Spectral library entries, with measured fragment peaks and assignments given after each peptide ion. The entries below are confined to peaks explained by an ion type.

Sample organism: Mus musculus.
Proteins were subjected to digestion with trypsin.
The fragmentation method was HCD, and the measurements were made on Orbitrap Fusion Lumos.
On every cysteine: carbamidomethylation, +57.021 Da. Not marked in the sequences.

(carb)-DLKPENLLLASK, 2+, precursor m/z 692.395
{129.102, 79} [y1-H2O]
{147.112, 5} [y1]
{216.134, 5} [y2-H2O]
{234.145, 11} [y2]
{242.187, 13} [internal LK]
{272.123, 2} [b2]
{305.184, 8} [y3]
{382.208, 3} [b3-H2O]
{383.191, 2} [b3-NH3]
{418.267, 8} [y4]
{454.232, 4} [internal PENL]
{492.788, 8} [y9^2]
{531.352, 3} [y5]
{556.838, 11} [y10^2]
{567.313, 6} [b10-NH3^2]
{613.378, 7} [y11^2]
{680.397, 6} [internal PENLLL]
{683.884, 4} [precursor-NH3^2]
{853.439, 3} [b7]
{887.519, 4} [y8]
{966.542, 6} [b8]
{984.572, 100} [y9]
{1112.659, 2} [y10]
Assignment confidence: good